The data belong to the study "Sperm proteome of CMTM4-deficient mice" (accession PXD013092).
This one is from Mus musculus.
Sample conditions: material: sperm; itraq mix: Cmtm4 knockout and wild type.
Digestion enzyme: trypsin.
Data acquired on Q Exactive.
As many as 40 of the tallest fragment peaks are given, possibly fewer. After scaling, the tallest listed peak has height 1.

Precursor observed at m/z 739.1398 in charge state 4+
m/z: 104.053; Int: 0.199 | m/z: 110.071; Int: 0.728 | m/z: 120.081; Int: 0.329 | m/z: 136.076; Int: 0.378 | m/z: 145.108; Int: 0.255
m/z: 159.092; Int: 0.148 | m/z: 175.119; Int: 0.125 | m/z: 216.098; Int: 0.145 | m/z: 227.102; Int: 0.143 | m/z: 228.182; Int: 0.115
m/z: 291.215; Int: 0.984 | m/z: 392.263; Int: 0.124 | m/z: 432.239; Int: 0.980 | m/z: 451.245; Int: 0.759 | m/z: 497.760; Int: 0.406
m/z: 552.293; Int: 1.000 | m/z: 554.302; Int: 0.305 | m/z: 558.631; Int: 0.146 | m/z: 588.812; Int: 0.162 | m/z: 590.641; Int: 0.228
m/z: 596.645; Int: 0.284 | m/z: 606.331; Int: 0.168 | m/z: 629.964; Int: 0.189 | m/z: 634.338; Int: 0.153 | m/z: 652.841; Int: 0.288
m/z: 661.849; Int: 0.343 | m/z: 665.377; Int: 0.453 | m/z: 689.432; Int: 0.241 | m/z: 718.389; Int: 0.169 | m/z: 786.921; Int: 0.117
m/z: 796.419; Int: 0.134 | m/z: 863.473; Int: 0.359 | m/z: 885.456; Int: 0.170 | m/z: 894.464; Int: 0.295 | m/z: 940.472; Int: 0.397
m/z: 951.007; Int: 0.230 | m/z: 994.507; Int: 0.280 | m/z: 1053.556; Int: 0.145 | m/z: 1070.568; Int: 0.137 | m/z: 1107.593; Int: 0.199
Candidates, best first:
#1 (itraq4)-TK(itraq4)TEDMISQLHTNLLGSMLTC(cam)K(itraq4) (0.99)
Modifications: an iTRAQ 4-plex tag on the N-terminus, an iTRAQ 4-plex tag on K2, carbamidomethylation on C21 and an iTRAQ 4-plex tag on K22
Molecular formula: C117[13C]9H217N32[15N]3O39S3
Precursor error: -5.0 ppm
Share of listed intensity explained: 82%
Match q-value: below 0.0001
Source protein: 3-oxoacyl-[acyl-carrier-protein] reductase (Cbr4, Q91VT4)
Residues: 95-116
Precursor neutral mass: 2952.530 Da
Assigned peaks:
104.053,M immonium
110.071,H immonium
145.108,whole tag
216.098,int SQ
291.215,y1
432.239,b5++
451.245,y2
497.760,b6++
552.293,y3
554.302,b7++
558.631,b12+++
588.812,b8-H2O++
596.645,b13+++
634.338,b14+++
652.841,b9-H2O++
661.849,b9++
665.377,y4
718.389,b10++
786.921,b11++
796.419,y5
863.473,b5
885.456,b13-H2O++
894.464,b13++
940.472,y7
951.007,b14++
994.507,b6
1053.556,y8
1070.568,b17-H2O++
1107.593,b7